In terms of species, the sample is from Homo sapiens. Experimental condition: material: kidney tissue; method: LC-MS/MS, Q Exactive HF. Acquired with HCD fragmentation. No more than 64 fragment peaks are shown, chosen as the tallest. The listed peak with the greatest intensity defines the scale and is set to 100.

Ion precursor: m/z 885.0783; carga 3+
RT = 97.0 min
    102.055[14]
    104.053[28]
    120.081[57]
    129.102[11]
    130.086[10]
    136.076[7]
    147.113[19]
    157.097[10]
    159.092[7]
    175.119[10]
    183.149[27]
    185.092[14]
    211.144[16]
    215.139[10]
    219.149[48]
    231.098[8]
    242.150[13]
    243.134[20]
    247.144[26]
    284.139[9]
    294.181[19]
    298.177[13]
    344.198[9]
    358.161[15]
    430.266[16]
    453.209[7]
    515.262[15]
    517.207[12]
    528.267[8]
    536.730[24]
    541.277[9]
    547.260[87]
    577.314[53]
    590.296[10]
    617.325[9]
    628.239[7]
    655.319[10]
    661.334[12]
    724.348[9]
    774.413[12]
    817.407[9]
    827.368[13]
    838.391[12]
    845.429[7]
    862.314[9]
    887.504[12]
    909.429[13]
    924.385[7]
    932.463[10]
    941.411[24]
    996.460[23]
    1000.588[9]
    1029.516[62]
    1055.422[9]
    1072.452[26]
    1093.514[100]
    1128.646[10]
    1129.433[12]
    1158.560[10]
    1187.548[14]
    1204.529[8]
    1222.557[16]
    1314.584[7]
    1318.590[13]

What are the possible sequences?
FVPISGWNGDNMLEPSANM[Oxidation]PWFK, 0.99

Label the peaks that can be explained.
102.055: E immonium; 104.053: M immonium; 120.081: F immonium; 129.102: y1-H2O; 130.086: y1-NH3; 147.113: y1; 157.097: int(PS-CO); 159.092: W immonium; 183.149: int(PI-CO); 185.092: int(PS); 211.144: int(PI); 215.139: int(LE-CO); 219.149: a2; 243.134: int(LE); 247.144: b2; 284.139: int(PW); 294.181: y2; 298.177: int(PIS); 344.198: b3; 515.262: y9-CH4SO²⁺; 517.207: int(PSANM[Oxidation]); 541.277: int(PISGW); 547.260: y9²⁺; 577.314: y4; 655.319: int(PISGWN); 724.348: y5; 838.391: y6; 845.429: y7-CH4SO; 909.429: y7; 932.463: y8-CH4SO; 996.460: y8; 1029.516: y9-CH4SO; 1093.514: y9; 1158.560: y10-CH4SO; 1187.548: b11; 1222.557: y10; 1318.590: b12

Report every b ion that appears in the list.
b2, b3, b11 and b12.

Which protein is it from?
Elongation factor 1-alpha 1 (EEF1A1, P68104), residues 190 to 212; number of other genes with the same peptide: 1.

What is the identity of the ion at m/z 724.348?
Peak m/z 724.348 -> y5: the last 5 residues (MPWFK), charge 1+.

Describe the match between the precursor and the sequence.
The mass error is -0.4 ppm, as the calculated m/z is 885.0786.